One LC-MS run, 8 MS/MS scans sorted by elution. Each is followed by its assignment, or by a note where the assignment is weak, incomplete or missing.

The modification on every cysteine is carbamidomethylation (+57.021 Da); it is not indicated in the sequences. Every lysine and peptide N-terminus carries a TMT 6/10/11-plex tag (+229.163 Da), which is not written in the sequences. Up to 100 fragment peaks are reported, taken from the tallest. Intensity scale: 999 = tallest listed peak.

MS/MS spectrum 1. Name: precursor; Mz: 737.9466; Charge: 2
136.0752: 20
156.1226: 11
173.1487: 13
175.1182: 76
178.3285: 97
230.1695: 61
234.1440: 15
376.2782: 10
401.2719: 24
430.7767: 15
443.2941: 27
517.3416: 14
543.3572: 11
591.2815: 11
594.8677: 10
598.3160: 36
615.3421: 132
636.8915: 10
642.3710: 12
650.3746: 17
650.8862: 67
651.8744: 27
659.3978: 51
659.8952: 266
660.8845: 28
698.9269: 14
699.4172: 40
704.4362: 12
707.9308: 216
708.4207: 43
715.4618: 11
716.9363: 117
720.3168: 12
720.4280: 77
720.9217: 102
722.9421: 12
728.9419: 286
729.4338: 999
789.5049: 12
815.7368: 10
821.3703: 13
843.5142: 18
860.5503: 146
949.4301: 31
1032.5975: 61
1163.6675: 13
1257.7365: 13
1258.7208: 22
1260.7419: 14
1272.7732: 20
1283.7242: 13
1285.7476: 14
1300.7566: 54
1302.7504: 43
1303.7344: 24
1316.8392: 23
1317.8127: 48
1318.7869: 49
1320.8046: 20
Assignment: GRGDASGLKR
Probability correct: 0.90
Next best: none
Modifications: only the fixed ones | Order not shown by the fragments: G1-R2, G3-D4, S6-K9
Fragment assignments:
175.1182,y1
789.5049,y5
860.5503,y6
430.7767,y6^2+
1032.5975,y8
443.2941,b2
615.3421,b4
1300.7566,b9
650.8862,b9^2+
843.5142,y6-NH3
598.3160,b4-NH3
1283.7242,b9-NH3
642.3710,b9-NH3^2+
1272.7732,a9
728.9419,precursor-H2O^2+
729.4338,precursor-NH3^2+
230.1695,intact tag

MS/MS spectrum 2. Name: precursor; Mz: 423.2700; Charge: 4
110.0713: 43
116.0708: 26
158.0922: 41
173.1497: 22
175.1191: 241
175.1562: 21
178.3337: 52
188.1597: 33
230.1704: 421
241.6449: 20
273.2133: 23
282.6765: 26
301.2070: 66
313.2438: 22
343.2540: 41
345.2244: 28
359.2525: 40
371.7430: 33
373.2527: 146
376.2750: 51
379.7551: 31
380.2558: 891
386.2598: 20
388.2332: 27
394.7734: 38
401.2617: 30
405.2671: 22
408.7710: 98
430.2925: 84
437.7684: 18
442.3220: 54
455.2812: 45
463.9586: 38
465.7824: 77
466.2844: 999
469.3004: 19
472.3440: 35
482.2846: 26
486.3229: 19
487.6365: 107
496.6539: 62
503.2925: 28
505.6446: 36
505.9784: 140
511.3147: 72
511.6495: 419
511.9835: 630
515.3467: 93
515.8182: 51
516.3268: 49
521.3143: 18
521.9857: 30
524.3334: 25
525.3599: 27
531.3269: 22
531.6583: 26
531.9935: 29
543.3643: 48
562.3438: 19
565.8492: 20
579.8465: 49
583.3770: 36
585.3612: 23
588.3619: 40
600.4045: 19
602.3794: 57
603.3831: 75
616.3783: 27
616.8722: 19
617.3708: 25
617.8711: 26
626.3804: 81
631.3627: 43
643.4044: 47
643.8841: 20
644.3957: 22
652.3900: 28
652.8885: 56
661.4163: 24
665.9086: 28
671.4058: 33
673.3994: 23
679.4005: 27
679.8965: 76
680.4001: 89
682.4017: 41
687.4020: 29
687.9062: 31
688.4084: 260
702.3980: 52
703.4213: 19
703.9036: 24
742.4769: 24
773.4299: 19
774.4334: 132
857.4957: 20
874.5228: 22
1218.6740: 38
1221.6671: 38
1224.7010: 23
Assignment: ASKADVQKR
Probability correct: 0.99
Next best: none
Modifications: only the fixed ones | Order not shown by the fragments: S2-K3
Fragment assignments:
175.1191,y1
380.2558,y4^2+
874.5228,y5
437.7684,y5^2+
463.9586,y8^3+
301.2070,b1
373.2527,b3^2+
408.7710,b4^2+
466.2844,b5^2+
515.8182,b6^2+
579.8465,b7^2+
158.0922,y1-NH3
515.3467,y2-NH3
643.4044,y3-NH3
742.4769,y4-NH3
371.7430,y4-NH3^2+
857.4957,y5-NH3
273.2133,a1
631.3627,int(SKAD)
230.1704,intact tag

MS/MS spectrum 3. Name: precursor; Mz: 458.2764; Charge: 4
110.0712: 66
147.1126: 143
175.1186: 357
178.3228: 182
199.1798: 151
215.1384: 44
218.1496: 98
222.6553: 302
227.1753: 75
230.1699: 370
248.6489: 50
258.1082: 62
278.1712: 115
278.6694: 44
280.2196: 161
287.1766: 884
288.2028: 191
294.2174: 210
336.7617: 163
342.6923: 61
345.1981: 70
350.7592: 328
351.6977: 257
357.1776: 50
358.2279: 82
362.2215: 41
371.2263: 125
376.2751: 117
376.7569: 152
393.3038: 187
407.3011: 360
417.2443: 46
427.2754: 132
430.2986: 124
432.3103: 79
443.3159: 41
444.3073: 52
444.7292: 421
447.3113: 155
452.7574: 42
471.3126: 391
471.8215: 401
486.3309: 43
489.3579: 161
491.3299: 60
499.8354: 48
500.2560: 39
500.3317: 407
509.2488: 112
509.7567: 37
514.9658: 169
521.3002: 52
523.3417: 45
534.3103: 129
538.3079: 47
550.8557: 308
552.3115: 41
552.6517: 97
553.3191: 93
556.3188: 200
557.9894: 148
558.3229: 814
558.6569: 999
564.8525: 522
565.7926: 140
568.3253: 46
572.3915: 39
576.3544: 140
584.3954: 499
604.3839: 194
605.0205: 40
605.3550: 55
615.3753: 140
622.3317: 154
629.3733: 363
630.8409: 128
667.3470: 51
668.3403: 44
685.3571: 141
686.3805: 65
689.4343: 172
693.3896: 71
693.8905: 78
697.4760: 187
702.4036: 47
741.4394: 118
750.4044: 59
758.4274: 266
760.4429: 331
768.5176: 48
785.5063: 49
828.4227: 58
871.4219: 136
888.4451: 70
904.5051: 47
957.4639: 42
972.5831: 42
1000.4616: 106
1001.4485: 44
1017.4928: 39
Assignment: KLLEGEEERLR
Probability correct: 0.99
Next best: none
Modifications: only the fixed ones | Order not shown by the fragments: none
Fragment assignments:
175.1186,y1
288.2028,y2
444.3073,y3
222.6553,y3^2+
287.1766,y4^2+
351.6977,y5^2+
888.4451,y7
444.7292,y7^2+
1017.4928,y8
509.2488,y8^2+
565.7926,y9^2+
622.3317,y10^2+
294.2174,b1^2+
350.7592,b2^2+
407.3011,b3^2+
471.8215,b4^2+
500.3317,b5^2+
564.8525,b6^2+
629.3733,b7^2+
693.8905,b8^2+
514.9658,b9^3+
427.2754,y3-NH3
556.3188,y4-NH3
278.1712,y4-H2O^2+
685.3571,y5-NH3
342.6923,y5-H2O^2+
871.4219,y7-NH3
1000.4616,y8-NH3
491.3299,b5-H2O^2+
199.1798,int(LL-CO)
227.1753,int(LL)
230.1699,intact tag

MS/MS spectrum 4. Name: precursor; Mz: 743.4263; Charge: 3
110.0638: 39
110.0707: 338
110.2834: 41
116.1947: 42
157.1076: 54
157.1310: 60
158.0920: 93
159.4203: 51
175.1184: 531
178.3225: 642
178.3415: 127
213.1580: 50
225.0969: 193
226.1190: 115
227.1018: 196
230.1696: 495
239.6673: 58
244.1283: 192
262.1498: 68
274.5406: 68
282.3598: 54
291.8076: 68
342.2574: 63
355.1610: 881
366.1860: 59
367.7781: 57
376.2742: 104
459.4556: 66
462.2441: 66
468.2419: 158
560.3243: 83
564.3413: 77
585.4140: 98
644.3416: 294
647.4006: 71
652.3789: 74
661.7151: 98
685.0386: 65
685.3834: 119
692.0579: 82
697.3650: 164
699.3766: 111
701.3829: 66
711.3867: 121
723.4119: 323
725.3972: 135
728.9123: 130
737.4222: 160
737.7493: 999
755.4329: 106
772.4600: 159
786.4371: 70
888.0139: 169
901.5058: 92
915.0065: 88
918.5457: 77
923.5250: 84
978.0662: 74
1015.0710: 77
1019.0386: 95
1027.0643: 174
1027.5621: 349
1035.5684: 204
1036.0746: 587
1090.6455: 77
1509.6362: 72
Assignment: ASLRDEKGALFQAHAR
Probability correct: 0.90
Next best: none
Modifications: only the fixed ones | Order not shown by the fragments: A1-R4, K7-Q12, H14-A15
Fragment assignments:
175.1184,y1
728.9123,y11^2+
786.4371,y12^2+
772.4600,b5
901.5058,b6
888.0139,b12^2+
923.5250,b13^2+
1027.5621,b15^2+
157.1076,y1-H2O
158.0920,y1-NH3
366.1860,y3-NH3
755.4329,b5-NH3
685.3834,b9-NH3^2+
915.0065,b13-NH3^2+
737.4222,precursor-H2O^3+
737.7493,precursor-NH3^3+
110.0707,immonium H
230.1696,intact tag

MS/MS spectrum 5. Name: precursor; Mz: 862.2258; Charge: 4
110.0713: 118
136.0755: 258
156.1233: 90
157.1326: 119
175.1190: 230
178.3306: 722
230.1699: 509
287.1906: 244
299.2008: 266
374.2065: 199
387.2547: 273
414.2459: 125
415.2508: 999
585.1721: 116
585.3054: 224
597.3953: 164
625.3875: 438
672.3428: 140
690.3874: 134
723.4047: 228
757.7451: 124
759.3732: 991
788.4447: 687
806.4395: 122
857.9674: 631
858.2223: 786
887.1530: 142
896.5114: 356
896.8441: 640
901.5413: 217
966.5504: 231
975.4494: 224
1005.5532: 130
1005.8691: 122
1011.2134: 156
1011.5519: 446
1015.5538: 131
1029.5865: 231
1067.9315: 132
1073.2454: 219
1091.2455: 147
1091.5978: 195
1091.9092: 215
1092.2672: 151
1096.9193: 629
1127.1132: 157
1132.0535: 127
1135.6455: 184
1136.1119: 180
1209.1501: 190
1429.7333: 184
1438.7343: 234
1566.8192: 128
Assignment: GQPIYIQFSNHKELKTDSSPNQAR
Probability correct: 0.99
Next best: none
Modifications: only the fixed ones | Order not shown by the fragments: P3-I4, F8-N10, K12-E13, L14-K15, T16-D17, P20-A23
Fragment assignments:
175.1190,y1
585.3054,y5
672.3428,y6
759.3732,y7
975.4494,y9
723.4047,y11^2+
966.5504,y13^2+
690.3874,y14^3+
1209.1501,y17^2+
806.4395,y17^3+
1011.2134,y22^3+
287.1906,b1
415.2508,b2
625.3875,b4
788.4447,b5
901.5413,b6
1029.5865,b7
896.5114,b17^3+
1091.2455,b23^3+
1127.1132,y16-NH3^2+
387.2547,a2
597.3953,a4
857.9674,precursor-NH3^4+
374.2065,int(PIY)
110.0713,immonium H
136.0755,immonium Y
230.1699,intact tag
858.2223,precursor-NH3^4+ isotope
896.8441,b17^3+ isotope
1011.5519,y22^3+ isotope

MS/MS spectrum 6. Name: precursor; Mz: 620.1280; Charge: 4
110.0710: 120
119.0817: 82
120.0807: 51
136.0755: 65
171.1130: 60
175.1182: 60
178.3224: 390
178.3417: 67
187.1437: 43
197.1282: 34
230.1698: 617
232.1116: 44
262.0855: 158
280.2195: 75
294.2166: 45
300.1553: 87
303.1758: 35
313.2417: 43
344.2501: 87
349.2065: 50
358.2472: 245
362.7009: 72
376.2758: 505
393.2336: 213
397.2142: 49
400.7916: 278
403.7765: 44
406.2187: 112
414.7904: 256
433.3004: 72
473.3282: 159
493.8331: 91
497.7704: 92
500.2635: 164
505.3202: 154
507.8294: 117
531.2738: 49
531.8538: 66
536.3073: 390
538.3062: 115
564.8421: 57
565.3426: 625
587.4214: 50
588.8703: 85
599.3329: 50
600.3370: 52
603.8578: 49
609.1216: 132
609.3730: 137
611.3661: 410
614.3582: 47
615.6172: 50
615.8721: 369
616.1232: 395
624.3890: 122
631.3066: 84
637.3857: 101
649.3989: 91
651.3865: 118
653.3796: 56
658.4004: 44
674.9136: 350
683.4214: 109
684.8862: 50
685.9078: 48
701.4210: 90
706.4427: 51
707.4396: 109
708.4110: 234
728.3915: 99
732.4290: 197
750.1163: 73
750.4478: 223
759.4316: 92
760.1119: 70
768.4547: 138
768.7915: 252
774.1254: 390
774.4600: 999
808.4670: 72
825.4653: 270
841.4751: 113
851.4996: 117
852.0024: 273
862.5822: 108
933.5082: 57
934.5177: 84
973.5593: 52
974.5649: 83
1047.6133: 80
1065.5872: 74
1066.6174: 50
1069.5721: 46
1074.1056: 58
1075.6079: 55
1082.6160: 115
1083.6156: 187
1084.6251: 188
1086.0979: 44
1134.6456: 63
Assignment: KQLWDTANTVKEK
Probability correct: 0.99
Next best: none
Modifications: only the fixed ones | Order not shown by the fragments: T9-V10
Fragment assignments:
376.2758,y1
505.3202,y2
862.5822,y3
531.8538,y5^2+
588.8703,y6^2+
624.3890,y7^2+
674.9136,y8^2+
732.4290,y9^2+
825.4653,y10^2+
587.4214,b1
294.2166,b1^2+
358.2472,b2^2+
414.7904,b3^2+
507.8294,b4^2+
565.3426,b5^2+
615.8721,b6^2+
651.3865,b7^2+
708.4110,b8^2+
808.4670,b10^2+
658.4004,b11^3+
701.4210,b12^3+
615.6172,precursor-H2O^4+
230.1698,intact tag

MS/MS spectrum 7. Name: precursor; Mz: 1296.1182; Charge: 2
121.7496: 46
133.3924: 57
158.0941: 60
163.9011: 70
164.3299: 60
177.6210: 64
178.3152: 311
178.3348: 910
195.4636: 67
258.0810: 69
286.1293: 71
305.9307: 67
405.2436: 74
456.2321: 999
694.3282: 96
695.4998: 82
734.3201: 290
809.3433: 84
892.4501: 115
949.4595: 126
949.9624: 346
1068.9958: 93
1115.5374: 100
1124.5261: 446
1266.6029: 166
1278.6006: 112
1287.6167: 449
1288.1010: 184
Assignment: DSFDDRGPSLNPVLDYDHGSR
Probability correct: 0.60
Next best: none of these (0.40)
Fragment assignments:
456.2321,y4
734.3201,y6
949.4595,y17^2+
694.3282,b4
809.3433,b5
158.0941,y1-NH3
1287.6167,precursor-NH3^2+

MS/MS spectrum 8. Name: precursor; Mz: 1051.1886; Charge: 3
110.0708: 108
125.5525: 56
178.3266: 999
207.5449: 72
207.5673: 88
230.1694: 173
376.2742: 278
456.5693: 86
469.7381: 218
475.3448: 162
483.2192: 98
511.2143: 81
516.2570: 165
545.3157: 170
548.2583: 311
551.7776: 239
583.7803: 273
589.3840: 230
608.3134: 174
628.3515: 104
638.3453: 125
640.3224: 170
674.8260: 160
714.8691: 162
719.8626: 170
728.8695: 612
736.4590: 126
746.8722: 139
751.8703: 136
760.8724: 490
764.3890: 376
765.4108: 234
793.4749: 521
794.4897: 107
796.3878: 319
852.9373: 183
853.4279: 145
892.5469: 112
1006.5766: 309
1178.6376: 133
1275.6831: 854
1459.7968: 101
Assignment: LM(+15.99)YEHNLQRTACNMTYGSFGGVK
Probability correct: 0.35
Next best: LMYEHNLQRTACNM(+15.99)TYGSFGGVK (0.25); none of these (0.40)
Positional isomers that this scan does not fully resolve.
Fragment assignments, taking the likeliest candidate:
376.2742,y1
475.3448,y2
589.3840,y4
736.4590,y5
1275.6831,y10
638.3453,y10^2+
764.3890,b4-H2O
110.0708,immonium H
230.1694,intact tag

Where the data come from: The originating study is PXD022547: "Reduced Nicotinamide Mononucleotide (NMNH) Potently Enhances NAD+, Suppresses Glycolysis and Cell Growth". This one is from Homo sapiens. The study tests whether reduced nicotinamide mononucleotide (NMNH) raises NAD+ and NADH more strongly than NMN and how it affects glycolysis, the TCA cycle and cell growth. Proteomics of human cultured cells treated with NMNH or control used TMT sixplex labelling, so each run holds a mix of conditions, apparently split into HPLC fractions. Cleavage enzyme: trypsin. Acquisition: HCD on Orbitrap Fusion Lumos.